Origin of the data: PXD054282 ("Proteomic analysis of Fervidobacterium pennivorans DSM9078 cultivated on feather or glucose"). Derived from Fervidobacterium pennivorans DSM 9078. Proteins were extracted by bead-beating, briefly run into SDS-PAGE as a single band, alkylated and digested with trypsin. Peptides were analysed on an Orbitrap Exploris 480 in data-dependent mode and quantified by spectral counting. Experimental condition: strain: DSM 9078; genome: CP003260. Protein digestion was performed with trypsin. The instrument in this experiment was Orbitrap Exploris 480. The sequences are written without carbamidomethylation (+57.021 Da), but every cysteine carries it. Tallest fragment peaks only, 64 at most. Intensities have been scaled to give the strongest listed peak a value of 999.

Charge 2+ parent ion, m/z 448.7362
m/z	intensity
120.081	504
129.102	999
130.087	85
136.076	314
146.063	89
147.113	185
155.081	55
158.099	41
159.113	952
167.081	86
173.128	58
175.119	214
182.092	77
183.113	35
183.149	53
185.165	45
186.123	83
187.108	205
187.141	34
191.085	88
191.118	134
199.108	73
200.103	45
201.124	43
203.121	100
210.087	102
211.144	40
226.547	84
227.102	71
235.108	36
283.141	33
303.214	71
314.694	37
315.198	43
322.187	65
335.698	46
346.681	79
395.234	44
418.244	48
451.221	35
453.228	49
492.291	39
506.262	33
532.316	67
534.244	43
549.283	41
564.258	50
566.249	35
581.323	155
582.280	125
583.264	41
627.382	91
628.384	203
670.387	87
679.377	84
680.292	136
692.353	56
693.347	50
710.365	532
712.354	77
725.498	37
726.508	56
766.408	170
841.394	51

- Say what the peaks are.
  120.081,Imm-F
129.102,y1-H2O
130.087,y1-NH3
147.113,y1
159.113,a2
187.108,b2
303.214,y2
346.681,y5-H2O++
564.258,int(EMFR)
581.323,y4
692.353,y5-H2O
710.365,y5

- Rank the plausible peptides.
  SVEMFRK
Probability correct: 0.90
Other contenders: none